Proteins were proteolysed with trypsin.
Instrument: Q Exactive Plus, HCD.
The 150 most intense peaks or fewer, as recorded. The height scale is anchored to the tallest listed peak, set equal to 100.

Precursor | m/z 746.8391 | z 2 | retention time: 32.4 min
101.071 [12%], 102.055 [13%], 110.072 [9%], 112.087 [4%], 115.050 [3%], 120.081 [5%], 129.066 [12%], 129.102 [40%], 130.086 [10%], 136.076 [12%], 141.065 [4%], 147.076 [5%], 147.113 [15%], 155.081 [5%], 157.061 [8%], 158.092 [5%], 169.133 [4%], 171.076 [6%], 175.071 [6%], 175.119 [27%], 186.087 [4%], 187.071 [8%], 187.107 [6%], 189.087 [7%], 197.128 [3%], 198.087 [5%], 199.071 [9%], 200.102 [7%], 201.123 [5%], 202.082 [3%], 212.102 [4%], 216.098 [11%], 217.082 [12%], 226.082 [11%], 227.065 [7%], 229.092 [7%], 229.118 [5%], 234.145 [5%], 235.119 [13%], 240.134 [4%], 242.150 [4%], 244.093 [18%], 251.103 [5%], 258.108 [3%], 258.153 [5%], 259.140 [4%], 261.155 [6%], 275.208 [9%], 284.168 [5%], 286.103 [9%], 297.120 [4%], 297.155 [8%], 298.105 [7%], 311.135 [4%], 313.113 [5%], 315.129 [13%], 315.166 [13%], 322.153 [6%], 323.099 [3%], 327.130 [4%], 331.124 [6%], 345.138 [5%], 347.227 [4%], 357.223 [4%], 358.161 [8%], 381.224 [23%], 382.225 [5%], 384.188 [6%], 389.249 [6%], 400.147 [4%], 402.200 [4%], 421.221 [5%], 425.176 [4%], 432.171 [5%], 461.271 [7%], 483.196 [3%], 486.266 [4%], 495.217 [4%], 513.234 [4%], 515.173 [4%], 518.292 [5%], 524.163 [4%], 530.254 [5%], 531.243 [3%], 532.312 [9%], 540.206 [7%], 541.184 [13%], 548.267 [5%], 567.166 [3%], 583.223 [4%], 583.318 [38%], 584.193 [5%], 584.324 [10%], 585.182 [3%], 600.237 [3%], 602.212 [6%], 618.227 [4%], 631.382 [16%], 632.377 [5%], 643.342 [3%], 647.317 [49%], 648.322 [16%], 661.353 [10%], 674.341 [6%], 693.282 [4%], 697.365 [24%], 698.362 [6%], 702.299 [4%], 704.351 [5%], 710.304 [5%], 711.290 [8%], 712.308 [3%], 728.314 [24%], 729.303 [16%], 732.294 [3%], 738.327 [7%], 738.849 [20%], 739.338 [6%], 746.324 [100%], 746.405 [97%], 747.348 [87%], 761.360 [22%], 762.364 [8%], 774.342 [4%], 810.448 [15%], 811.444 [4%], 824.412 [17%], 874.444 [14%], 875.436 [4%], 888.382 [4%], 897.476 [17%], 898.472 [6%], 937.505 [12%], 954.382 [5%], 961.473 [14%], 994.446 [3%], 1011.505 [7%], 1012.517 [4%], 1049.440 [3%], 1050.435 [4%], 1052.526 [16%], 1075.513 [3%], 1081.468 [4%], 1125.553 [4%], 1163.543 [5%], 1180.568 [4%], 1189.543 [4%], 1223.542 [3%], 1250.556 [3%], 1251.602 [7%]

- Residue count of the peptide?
  Residue count: 13.

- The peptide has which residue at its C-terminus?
  Residue: arginine (R).

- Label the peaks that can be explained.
  102.055 = imm(E), 112.087 = imm(R-NH3), 147.076 = a2, 157.061 = b2-H2O, 158.092 = y1-NH3, 175.071 = b2, 175.119 = y1, 286.103 = b3-H2O, 322.153 = y2, 357.223 = y3-CH4SO, 400.147 = b4-H2O, 421.221 = y3, 486.266 = y4-CH4SO, 515.173 = b5-NH3, 583.318 = y5-CH4SO, 584.324 = y5-CH4SO M+1, 647.317 = y5, 648.322 = y5 M+1, 697.365 = y6-CH4SO, 698.362 = y6-CH4SO M+1, 738.327 = precursor-NH3^2, 761.360 = y6, 762.364 = y6 M+1, 810.448 = y7-CH4SO, 811.444 = y7-CH4SO M+1, 874.444 = y7, 897.476 = y8-CH4SO, 898.472 = y8-CH4SO M+1, 961.473 = y8, 1075.513 = y9

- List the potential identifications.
  SSENNSLNPEVM(ox)R
ID confidence: high